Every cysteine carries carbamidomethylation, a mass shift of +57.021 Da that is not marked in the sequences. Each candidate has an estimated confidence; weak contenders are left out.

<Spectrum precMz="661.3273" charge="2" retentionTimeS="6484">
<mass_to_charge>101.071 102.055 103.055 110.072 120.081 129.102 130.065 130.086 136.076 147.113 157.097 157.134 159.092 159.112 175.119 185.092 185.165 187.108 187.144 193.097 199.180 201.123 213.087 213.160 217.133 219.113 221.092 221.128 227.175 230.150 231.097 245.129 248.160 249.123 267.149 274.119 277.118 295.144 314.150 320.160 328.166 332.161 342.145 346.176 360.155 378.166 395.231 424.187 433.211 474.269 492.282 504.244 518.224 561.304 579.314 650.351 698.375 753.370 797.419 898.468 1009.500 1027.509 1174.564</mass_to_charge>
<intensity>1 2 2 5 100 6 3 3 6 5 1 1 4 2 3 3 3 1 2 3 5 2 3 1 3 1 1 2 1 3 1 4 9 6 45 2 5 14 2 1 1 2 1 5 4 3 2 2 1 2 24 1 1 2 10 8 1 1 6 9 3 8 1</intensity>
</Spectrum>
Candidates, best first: {"FFETFASPFTK": 0.99}
Mods: none
Chemical formula: C66H88N12O17
Calculated monoisotopic mass: 1320.6390 Da
Explained intensity: 85%
Backbone bonds with an ion: 9 of 10
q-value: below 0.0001
Protein: Photosystem I reaction center subunit VI (LOC100776789, C6TFR5)
Location: 83-93
Neutral mass: 1320.640 Da
Identified fragments: y(1) at 147.113, y(2) at 248.160, y(3) at 395.231, y(4) at 492.282, y(5) at 579.314, y(6) at 650.351, y(7) at 797.419, y(8) at 898.468, y(9) at 1027.509, b(2) at 295.144, b(3) at 424.187, y(1)-H2O at 129.102, y(1)-NH3 at 130.086, y(2)-H2O at 230.150, y(4)-H2O at 474.269, y(5)-H2O at 561.304, y(9)-H2O at 1009.500, a(2) at 267.149, int(SP-CO) at 157.097, int(SP) at 185.092, int(ET-H2O) at 213.087, int(PF-CO) at 217.133, int(FA) at 219.113, int(TF-CO) at 221.128, int(ET) at 231.097, int(PF) at 245.129, int(TF) at 249.123, int(FE) at 277.118, int(SPF-H2O) at 314.150, int(TFA) at 320.160, int(PFT-H2O) at 328.166, int(SPF) at 332.161, int(PFT) at 346.176, int(FET-H2O) at 360.155, int(FET) at 378.166, int(SPFT) at 433.211, imm. E at 102.055, imm. F at 120.081

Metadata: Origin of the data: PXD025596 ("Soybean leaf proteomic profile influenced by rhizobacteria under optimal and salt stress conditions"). Sample: Glycine max. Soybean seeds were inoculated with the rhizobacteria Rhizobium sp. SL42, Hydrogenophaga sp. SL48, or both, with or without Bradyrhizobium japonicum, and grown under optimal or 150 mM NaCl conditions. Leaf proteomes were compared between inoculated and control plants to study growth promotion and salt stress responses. Experimental condition: material: leaf; setting: growth chamber, vermiculite; time: 28 days after planting. The enzyme used for digestion was trypsin. MS/MS acquired on Q Exactive HF.